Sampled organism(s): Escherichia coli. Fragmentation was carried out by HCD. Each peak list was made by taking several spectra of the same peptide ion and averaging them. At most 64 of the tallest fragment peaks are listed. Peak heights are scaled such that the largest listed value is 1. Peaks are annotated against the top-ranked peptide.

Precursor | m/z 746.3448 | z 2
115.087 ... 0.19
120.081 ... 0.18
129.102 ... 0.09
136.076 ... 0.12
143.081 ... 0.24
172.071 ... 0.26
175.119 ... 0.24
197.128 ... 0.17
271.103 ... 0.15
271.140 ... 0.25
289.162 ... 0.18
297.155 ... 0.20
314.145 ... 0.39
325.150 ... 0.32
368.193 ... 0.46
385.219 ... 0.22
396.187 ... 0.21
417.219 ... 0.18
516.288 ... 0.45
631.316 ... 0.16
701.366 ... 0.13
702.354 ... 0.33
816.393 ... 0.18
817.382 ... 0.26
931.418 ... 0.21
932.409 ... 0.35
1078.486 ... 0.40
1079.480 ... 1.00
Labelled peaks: y1 = 175.12; y2 = 289.16; y3 = 417.22; y4 = 516.29; y5 = 631.32; y6 = 702.35; y7 = 817.38; y8 = 932.41; y9 = 1079.48; b2 = 143.08; b4 = 314.15; b5-NH3 = 396.19; a2 = 115.09; internal NG = 172.07; internal NGV = 271.14; immonium F = 120.08
Peptide: AANGVFDDAN[Deamidated]VQNR (prob. 98%)
Theoretical neutral mass: 1490.6750 Da | Protein: Metal-binding protein ZinT (zinT, P76344) | Residues: 40-53 | Organism: Escherichia coli | Residues the ladder does not order: N3-G4